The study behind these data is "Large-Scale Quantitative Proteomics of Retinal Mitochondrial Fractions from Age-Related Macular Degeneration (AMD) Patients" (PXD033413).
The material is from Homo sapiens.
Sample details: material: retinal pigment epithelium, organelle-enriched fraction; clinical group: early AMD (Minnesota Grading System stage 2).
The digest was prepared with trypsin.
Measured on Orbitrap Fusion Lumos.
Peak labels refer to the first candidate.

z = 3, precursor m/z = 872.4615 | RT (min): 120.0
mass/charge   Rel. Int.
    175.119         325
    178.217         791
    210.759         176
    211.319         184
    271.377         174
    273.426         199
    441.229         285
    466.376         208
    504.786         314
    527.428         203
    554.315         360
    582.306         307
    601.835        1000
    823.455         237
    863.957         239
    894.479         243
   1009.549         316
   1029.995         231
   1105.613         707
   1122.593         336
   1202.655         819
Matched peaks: 175.119 is y1 | 504.786 is y10++ | 1105.613 is y11 | 1202.655 is y12 | 601.835 is y12++ | 582.306 is b5 | 823.455 is b7 | 894.479 is b8 | 1122.593 is b10 | 863.957 is b16-H2O++ | 554.315 is a5
Sequences that fit:
- MLSHLLQALDYGAPPHGGIALGLDR	0.90
Cleavages seen: 8 of 24
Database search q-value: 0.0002
Protein: Aspartate--tRNA ligase, mitochondrial (DARS2, Q6PI48)
Position in protein: 563-587
Protein's organism: Homo sapiens